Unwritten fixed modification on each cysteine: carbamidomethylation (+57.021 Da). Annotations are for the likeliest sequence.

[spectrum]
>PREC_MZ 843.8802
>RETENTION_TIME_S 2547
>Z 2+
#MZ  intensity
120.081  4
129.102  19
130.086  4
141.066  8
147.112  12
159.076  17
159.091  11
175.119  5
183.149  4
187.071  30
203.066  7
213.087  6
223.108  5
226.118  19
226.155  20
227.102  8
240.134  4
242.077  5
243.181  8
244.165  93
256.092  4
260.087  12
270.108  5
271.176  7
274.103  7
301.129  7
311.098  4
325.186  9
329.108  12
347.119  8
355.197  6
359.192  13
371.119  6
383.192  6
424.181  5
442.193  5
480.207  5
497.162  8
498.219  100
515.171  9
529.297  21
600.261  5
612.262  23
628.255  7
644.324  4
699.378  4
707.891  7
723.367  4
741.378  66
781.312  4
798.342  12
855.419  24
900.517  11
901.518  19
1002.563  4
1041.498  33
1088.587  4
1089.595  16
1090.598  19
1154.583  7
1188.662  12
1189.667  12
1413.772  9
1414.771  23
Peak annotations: 147.112 (y1 +K); 244.165 (y2 +P); 359.192 (y3 +D); 529.297 (y5 +GI); 644.324 (y6 +D); 741.378 (y7 +P); 855.419 (y8 +N); 1041.498 (y9 +W); 1154.583 (y10 +I); 187.071 (b2 +GE); 274.103 (b3 +S); 129.102 (y1-H2O); 130.086 (y1-NH3); 226.155 (y2-H2O); 723.367 (y7-H2O); 256.092 (b3-H2O); 371.119 (b4-H2O); 515.171 (b6-H2O); 628.255 (b7-H2O); 159.076 (a2); 203.066 (internal SD); 213.087 (internal PD); 242.077 (internal SDG-H2O); 260.087 (internal SDG); 270.108 (internal PDG); 301.129 (internal WN); 347.119 (internal SDGS); 383.192 (internal PDGI); 498.219 (internal PDGID); 159.091 (immonium W)
Best hit: GESDGSIWNPDGIDPK (0.99)
Modifications: none; Mass error: -4.4 ppm; Intensity explained: 65%; Bonds covered: 11 of 15

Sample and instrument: This sample is of Homo sapiens origin. Sample conditions: clinical group: histologically normal; time: adult; material: liver; extract: basic reversed-phase peptide fractionation; method: basic reversed-phase fractionation, LTQ Orbitrap Velos; fraction: 13. Spectra were acquired by HCD fragmentation.